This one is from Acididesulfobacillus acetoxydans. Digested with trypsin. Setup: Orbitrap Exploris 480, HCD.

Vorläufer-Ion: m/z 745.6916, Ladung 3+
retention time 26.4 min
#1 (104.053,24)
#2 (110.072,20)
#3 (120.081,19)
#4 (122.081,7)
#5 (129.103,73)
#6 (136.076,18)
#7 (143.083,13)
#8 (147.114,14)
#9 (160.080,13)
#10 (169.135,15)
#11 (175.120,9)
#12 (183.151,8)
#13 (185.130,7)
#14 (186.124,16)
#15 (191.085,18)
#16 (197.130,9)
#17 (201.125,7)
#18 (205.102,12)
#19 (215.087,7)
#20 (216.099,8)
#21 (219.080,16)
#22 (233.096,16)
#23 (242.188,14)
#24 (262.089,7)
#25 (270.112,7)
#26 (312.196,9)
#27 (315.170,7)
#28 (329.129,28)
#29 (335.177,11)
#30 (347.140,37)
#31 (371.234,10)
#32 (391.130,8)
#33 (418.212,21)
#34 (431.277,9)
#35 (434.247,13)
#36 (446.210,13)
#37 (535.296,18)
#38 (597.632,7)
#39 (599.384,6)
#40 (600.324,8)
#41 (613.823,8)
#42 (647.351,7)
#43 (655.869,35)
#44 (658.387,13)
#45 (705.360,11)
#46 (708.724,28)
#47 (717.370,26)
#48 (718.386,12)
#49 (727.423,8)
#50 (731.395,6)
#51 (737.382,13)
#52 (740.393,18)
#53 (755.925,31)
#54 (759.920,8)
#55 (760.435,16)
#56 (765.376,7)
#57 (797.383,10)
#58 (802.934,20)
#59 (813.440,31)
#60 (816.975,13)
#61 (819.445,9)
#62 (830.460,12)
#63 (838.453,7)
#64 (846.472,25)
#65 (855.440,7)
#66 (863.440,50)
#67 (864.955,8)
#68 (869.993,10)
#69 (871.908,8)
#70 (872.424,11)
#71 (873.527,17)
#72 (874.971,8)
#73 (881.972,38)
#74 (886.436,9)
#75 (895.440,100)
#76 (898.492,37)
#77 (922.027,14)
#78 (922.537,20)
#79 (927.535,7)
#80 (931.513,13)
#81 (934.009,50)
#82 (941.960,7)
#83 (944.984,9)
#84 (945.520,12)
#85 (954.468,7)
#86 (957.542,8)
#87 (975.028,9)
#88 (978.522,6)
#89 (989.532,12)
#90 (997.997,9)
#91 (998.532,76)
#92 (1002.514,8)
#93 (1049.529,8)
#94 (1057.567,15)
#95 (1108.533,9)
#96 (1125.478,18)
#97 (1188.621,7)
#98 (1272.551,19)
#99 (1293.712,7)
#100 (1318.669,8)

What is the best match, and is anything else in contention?
MTNVPVEM[Oxidation]EMNLLGNDRQK
Posterior probability: 0.90
Other possibilities: MTNVPVEMEM[Oxidation]NLLGNDRQK 0.10

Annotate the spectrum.
104.05 -> imm M; 129.10 -> y1-H2O; 147.11 -> y1; 205.10 -> a2; 215.09 -> b2-H2O; 233.10 -> b2; 315.17 -> int(TNV); 329.13 -> b3-H2O; 347.14 -> b3; 418.21 -> a4; 431.28 -> y3; 446.21 -> b4; 717.37 -> y6; 765.38 -> y13-CH4SO^2+; 797.38 -> y13^2+; 813.44 -> y7-NH3; 830.46 -> y7; 863.44 -> y15-CH4SO^2+; 886.44 -> y15-H2O^2+; 895.44 -> y15^2+; 944.98 -> y16^2+; 1057.57 -> y9; 1188.62 -> y10

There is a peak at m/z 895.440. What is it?
m/z 895.440 is labelled y15^2+, which refers to the last 15 residues (PVEMEMNLLGNDRQK), charge 2+.

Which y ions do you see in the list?
y1, y3, y6, y7, y9, y10, y13, y15 and y16.

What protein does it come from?
Uncharacterized protein (DEACI_2526, A0A8S0XC10), residues 95 to 113.

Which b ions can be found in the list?
b2, b3 and b4.